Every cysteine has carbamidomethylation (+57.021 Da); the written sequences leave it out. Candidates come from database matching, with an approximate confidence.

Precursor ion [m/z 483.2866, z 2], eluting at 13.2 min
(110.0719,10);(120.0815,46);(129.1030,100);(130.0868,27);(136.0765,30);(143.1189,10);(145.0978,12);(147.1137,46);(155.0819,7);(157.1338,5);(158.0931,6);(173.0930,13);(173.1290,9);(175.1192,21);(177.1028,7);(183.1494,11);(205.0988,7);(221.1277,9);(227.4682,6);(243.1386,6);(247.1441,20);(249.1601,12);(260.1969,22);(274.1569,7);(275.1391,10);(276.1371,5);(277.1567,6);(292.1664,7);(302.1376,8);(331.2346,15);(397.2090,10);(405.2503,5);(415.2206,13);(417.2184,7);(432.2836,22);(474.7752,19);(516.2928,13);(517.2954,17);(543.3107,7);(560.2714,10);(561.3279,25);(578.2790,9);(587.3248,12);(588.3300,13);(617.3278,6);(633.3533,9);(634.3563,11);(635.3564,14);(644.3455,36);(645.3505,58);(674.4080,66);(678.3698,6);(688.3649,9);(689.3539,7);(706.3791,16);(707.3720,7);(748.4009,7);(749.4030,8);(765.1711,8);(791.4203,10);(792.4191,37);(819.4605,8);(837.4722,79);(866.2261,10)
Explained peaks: y1-H2O = 129.10; y1-NH3 = 130.09; imm(Y) = 136.08; y1 = 147.11; y2 = 260.20; b2-H2O = 274.16; b2-NH3 = 275.14; b2 = 292.17; int(ETA) = 302.14; y3 = 331.23; b3 = 405.25; int(IETA) = 415.22; y4 = 432.28; precursor-NH3^2+ = 474.78; y5-H2O = 543.31; y5 = 561.33; b5-H2O = 617.33; y6 = 674.41; b6-H2O = 688.36; b6-NH3 = 689.35; b6 = 706.38; b7 = 819.46; y7 = 837.47
Possible sequences: {"KYIETALK": 0.99}
Mods: none; Elemental formula: C45H76N10O13; Precursor neutral mass: 964.559 Da

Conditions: Proteins were digested with trypsin. Run on Q Exactive HF, fragmented with HCD.